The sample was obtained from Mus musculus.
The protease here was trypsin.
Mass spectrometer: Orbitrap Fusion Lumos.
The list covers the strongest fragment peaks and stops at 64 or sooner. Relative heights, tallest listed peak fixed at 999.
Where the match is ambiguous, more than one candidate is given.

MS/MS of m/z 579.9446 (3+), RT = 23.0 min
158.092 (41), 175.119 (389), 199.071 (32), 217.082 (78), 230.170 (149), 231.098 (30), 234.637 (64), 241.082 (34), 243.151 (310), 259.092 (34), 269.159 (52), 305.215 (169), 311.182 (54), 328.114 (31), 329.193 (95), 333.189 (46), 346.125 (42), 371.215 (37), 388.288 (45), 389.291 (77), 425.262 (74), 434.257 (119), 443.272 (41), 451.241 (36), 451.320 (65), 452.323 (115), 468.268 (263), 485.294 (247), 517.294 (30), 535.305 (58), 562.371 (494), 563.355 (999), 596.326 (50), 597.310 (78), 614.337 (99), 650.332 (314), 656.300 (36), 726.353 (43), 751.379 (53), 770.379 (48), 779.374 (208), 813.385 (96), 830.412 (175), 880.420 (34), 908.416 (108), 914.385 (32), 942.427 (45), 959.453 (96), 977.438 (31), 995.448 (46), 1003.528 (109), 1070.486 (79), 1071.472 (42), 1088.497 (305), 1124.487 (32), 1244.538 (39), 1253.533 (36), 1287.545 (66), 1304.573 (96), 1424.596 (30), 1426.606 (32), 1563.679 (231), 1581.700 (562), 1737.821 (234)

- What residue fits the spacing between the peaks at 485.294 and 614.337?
  gap=129.043; residue=glutamate (E); residue mass=129.043

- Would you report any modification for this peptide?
  Yes, the peptide bears a TMTpro tag on the N-terminus.

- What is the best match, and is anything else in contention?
  [TMTpro]-ETDEESEEPGRR
Reliability: very strong

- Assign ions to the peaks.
  y1 = 175.119 | b3 = 650.332 | y4^2 = 243.151 | y9 = 1088.497 | y4-NH3 = 468.268 | y4 = 485.294 | p = 1737.821 | b4 = 779.374 | y7 = 830.412 | whole tag = 305.215 | b1 = 434.257 | b5 = 908.416 | y5 = 614.337 | y11 = 1304.573 | y8 = 959.453 | y7-NH3 = 813.385 | y9-H2O = 1070.486 | int TD = 217.082 | y5-NH3 = 597.310 | y11-NH3 = 1287.545 | y4-NH3^2 = 234.637 | b2 = 535.305 | int PGR = 311.182 | a4 = 751.379 | y5-H2O = 596.326 | b6 = 995.448 | y8-NH3 = 942.427 | y6-NH3 = 726.353 | y9-NH3 = 1071.472 | int TDE = 346.125 | y1-NH3 = 158.092 | y3-NH3 = 371.215 | b8 = 1253.533 | a5 = 880.420 | int EE-H2O = 241.082 | int EE = 259.092 | b7 = 1124.487 | int TD-H2O = 199.071 | int TDE-H2O = 328.114 | b6-H2O = 977.438 | int EE-CO = 231.098 | b2-H2O = 517.294

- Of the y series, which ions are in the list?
  y1, y4, y5, y7, y8, y9 and y11.